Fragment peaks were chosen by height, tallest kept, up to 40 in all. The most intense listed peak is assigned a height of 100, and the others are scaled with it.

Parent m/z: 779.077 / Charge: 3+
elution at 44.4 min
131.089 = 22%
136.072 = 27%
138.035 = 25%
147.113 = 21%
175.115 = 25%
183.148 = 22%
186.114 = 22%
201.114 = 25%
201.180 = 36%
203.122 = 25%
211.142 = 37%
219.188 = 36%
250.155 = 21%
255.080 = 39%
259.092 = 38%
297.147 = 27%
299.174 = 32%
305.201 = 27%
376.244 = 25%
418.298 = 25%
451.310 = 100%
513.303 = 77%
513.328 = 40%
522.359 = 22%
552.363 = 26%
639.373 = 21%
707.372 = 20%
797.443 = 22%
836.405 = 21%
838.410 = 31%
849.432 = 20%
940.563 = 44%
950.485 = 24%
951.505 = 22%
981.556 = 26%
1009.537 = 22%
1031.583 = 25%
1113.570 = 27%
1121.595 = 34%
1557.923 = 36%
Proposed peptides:
1. (itraq8)-AFADEIGIPFMETSAK(itraq8) [90%]
Share of listed intensity explained: 19% | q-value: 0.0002 | Measured neutral mass: 2334.209 Da | Order taken from the database: F2-E5, G7-I8, P9-S14
Peak annotations:
mz,ion
376.244,b1
451.310,y1
522.359,y2
838.410,b5
951.505,b6
1121.595,b8

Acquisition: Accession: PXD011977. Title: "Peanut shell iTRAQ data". The origin of the sample is Arachis hypogaea. Protein digestion was performed with trypsin. MS used: TripleTOF 5600.